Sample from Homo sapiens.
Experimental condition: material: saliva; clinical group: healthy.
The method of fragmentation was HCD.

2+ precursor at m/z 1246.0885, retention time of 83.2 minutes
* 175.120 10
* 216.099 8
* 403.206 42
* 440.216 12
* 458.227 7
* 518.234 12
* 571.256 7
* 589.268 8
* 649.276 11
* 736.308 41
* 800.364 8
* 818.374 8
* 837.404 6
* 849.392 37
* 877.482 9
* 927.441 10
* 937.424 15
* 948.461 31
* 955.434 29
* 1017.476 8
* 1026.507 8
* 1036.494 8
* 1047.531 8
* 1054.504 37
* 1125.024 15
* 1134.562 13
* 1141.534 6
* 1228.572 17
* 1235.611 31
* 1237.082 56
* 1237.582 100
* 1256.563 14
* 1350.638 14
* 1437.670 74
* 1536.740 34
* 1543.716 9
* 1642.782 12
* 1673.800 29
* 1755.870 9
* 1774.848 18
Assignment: ELSQMQTHVSDTSVVLSMDNNR
Reliability: 99%
Chemical formula: C100H167N31O39S2 | Monoisotopic mass: 2490.1479 Da | Precursor error: +5.8 ppm | Bond coverage: 18 of 21 | Measured neutral mass: 2490.162 Da
Annotation: 1237.582 is parent-NH3^2+ | 1437.670 is y13 | 1237.082 is parent-H2O^2+ | 403.206 is y3 | 736.308 is y6 | 1054.504 is b9 | 849.392 is y7 | 1536.740 is y14 | 1235.611 is y11 | 948.461 is y8 | 1673.800 is y15 | 955.434 is b8 | 1774.848 is y16 | 1228.572 is a11 | 937.424 is b8-H2O | 1125.024 is y20^2+ | 1256.563 is b11 | 1350.638 is y12 | 1134.562 is y10 | 518.234 is y4 | 1642.782 is b15 | 440.216 is b4-H2O | 649.276 is y5 | 175.120 is y1 | 927.441 is a8 | 1543.716 is b14 | 1755.870 is b16 | 216.099 is internal SQ | 1017.476 is y18^2+ | 818.374 is b7 | 589.268 is b5 | 1047.531 is y9 | 800.364 is b7-H2O | 1036.494 is b9-H2O | 1026.507 is a9 | 571.256 is b5-H2O | 458.227 is b4 | 837.404 is y15^2+ | 1141.534 is b10